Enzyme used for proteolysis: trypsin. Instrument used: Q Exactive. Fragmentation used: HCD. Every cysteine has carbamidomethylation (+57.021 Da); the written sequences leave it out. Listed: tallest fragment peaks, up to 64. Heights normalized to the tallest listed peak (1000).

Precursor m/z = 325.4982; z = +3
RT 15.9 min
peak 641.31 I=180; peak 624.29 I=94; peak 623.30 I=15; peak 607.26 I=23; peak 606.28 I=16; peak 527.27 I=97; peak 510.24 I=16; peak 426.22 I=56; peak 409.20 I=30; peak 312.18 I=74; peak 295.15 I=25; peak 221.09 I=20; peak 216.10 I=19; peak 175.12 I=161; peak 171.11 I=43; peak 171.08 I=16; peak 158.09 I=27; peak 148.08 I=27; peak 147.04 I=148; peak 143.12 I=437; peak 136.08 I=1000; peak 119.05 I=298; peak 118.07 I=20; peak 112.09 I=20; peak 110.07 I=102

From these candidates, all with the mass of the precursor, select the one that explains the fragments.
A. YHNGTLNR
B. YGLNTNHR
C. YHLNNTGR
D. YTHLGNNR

Answer: B

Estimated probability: 99%
Fragment ions: y1 at 175.12, y2 at 312.18, y3 at 426.22, y4 at 527.27, y5 at 641.31, b2 at 221.09, y1-NH3 at 158.09, y2-NH3 at 295.15, y3-NH3 at 409.20, y4-NH3 at 510.24, y5-H2O at 623.30, y5-NH3 at 624.29, int. GL-CO at 143.12, int. GL at 171.11, int. NT at 216.10, imm. H at 110.07, imm. R-NH3 at 112.09, imm. Y at 136.08